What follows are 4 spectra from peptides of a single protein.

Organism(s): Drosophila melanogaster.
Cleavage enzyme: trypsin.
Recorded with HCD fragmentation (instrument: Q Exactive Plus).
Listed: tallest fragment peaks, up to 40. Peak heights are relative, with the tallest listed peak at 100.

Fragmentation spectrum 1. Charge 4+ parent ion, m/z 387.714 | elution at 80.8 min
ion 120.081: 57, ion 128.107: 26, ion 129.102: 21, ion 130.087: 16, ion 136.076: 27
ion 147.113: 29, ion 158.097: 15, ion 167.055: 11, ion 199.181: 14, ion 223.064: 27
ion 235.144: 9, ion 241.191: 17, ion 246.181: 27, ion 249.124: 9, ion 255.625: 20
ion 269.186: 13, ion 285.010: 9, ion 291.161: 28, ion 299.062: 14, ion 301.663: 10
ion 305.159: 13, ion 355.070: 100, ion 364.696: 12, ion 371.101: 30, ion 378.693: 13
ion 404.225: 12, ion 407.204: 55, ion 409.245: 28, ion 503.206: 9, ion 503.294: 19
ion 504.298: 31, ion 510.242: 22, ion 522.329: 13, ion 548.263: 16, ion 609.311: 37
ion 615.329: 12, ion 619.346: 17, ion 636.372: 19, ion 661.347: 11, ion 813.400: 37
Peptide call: RHESVFGVNLYVK
Estimated probability: 0.99
Lower-ranked matches: none
Identified fragments:
| m/z | ion |
|---|---|
| 120.081 | F immonium |
| 407.204 | b7^2 |
| 609.311 | b5 |
| 813.400 | b7 |
| 147.113 | y1 |
| 409.245 | y3 |
| 136.076 | Y immonium |
| 246.181 | y2 |
| 510.242 | b4 |
| 129.102 | y1-18 |
| 255.625 | b4^2 |
| 636.372 | y5 |
| 619.346 | y5-17 |
| 130.087 | y1-17 |
| 522.329 | y4 |
| 378.693 | b6^2 |
| 305.159 | b5^2 |

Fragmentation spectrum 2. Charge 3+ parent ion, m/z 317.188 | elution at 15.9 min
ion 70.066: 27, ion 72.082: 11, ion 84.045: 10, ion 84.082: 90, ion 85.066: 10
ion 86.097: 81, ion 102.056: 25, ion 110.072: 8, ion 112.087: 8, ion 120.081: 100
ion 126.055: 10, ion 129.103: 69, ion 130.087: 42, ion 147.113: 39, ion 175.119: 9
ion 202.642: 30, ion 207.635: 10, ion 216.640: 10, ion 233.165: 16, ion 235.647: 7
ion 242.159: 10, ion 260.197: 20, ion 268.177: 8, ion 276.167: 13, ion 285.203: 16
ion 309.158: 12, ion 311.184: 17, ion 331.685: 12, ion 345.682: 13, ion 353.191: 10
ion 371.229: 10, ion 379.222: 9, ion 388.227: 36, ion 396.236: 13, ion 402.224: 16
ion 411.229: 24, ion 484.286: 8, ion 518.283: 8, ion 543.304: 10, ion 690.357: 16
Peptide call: RKFEELK
Estimated probability: 0.98
Lower-ranked matches: none
Identified fragments:
| m/z | ion |
|---|---|
| 120.081 | F immonium |
| 84.082 | K-17 immonium |
| 86.097 | L/I immonium |
| 129.103 | y1-18 |
| 130.087 | y1-17 |
| 147.113 | y1 |
| 102.056 | E immonium |
| 260.197 | y2 |
| 311.184 | parent-18^3 |
| 690.357 | b5 |
| 402.224 | b6^2 |
| 285.203 | b2 |
| 345.682 | b5^2 |
| 371.229 | y3-18 |
| 216.640 | b3^2 |
| 543.304 | b4-18 |
| 84.045 | E-18 immonium |
| 207.635 | b3-18^2 |
| 268.177 | b2-17 |
| 518.283 | y4 |
| 112.087 | R-17 immonium |

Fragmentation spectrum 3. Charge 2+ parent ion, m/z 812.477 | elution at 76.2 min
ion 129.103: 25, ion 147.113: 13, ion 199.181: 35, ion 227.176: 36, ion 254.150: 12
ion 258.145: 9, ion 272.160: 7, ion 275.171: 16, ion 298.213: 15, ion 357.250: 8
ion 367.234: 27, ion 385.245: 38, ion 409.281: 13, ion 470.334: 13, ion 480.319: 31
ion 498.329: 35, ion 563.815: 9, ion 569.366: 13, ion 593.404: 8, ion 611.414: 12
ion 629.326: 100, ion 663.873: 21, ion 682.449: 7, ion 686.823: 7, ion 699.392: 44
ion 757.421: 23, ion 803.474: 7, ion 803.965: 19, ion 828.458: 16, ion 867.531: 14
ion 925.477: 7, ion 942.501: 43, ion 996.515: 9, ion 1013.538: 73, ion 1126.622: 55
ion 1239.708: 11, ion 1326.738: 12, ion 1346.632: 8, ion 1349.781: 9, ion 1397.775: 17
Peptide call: LIASLLANAKPQEQK
Estimated probability: 0.99
Lower-ranked matches: none
Identified fragments:
| m/z | ion |
|---|---|
| 629.326 | y5 |
| 1013.538 | y9 |
| 1126.622 | y10 |
| 699.392 | y13^2 |
| 942.501 | y8 |
| 385.245 | b4 |
| 227.176 | b2 |
| 199.181 | a2 |
| 498.329 | b5 |
| 480.319 | b5-18 |
| 367.234 | b4-18 |
| 129.103 | y1-18 |
| 757.421 | y6 |
| 663.873 | y12^2 |
| 803.965 | parent-17^2 |
| 1397.775 | y13 |
| 828.458 | y7 |
| 275.171 | y2 |
| 298.213 | b3 |
| 867.531 | b9 |
| 147.113 | y1 |
| 470.334 | a5 |
| 611.414 | b6 |
| 1326.738 | y12 |
| 254.150 | IAS-18 internal |
| 1239.708 | y11 |
| 1349.781 | b13 |
| 996.515 | y9-17 |
| 563.815 | y10^2 |
| 258.145 | y2-17 |
| 593.404 | b6-18 |
| 357.250 | a4 |
| 272.160 | IAS internal |
| 803.474 | parent-18^2 |
| 682.449 | b7 |
| 925.477 | y8-17 |

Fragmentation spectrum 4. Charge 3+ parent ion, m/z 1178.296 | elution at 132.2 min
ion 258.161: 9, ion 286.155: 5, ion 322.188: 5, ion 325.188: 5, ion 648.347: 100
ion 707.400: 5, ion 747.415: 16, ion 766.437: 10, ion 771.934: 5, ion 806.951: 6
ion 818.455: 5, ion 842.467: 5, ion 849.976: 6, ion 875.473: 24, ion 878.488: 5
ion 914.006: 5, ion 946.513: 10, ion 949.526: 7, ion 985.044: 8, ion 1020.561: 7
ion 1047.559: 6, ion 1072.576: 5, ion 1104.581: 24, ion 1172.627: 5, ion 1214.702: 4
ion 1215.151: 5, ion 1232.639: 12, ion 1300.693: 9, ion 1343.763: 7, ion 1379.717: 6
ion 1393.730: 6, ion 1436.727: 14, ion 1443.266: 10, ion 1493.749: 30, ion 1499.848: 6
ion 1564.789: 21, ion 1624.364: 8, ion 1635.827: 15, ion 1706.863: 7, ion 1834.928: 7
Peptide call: WVPQVRPPAAIQGVQAGAAAAGGFQGTAGAVPTQFR
Estimated probability: 0.99
Lower-ranked matches: none
Identified fragments:
| m/z | ion |
|---|---|
| 648.347 | y5 |
| 1493.749 | y15 |
| 1104.581 | y11 |
| 875.473 | y8 |
| 1564.789 | y16 |
| 747.415 | y6 |
| 1635.827 | y17 |
| 1436.727 | y14 |
| 1232.639 | y12 |
| 1443.266 | b31^2 |
| 946.513 | y9 |
| 766.437 | b6 |
| 258.161 | a2 |
| 985.044 | b20^2 |
| 1624.364 | y34^2 |
| 1706.863 | y18 |
| 1343.763 | b12 |
| 1020.561 | b21^2 |
| 1834.928 | y20 |
| 949.526 | b19^2 |
| 1047.559 | y10 |
| 1499.848 | b14 |
| 849.976 | b16^2 |
| 1393.730 | b30^2 |
| 1379.717 | y13 |
| 322.188 | y2 |
| 818.455 | y7 |
| 914.006 | b18^2 |
| 286.155 | b2 |
| 325.188 | VPQ internal |
| 878.488 | b17^2 |
| 1215.151 | b25^2 |

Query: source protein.
Polyadenylate-binding protein (pAbp, P21187).

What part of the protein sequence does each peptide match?
RKFEELK (271-277), RHESVFGVNLYVK (280-292), WVPQVRPPAAIQGVQAGAAAAGGFQGTAGAVPTQFR (426-461), LIASLLANAKPQEQK (555-569).

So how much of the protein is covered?
They account for 71 of the protein's 634 residues (11%).